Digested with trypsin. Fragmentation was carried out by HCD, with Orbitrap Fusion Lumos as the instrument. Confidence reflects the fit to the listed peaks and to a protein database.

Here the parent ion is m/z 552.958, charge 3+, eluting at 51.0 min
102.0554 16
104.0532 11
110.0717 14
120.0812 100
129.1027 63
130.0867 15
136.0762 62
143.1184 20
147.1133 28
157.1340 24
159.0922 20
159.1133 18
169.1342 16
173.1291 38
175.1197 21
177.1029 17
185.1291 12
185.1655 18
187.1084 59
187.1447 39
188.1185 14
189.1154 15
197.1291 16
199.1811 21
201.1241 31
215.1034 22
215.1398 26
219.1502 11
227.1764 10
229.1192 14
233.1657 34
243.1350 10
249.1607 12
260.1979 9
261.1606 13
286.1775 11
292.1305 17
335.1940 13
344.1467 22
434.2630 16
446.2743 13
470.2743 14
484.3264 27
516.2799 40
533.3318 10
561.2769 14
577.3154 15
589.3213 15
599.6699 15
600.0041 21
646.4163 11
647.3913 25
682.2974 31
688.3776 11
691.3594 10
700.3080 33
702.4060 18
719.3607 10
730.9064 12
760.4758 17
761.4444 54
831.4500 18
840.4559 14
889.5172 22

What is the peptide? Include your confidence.
EATHFNPVDLVVSTK 99%

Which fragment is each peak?
  102.0554 a1
  110.0717 immonium H
  120.0812 immonium F
  129.1027 y1-18
  130.0867 y1-17
  147.1133 y1
  286.1775 int(VVS)
  335.1940 y3
  434.2630 y4
  533.3318 y5
  646.4163 y6
  682.2974 b6-18
  700.3080 b6
  761.4444 y7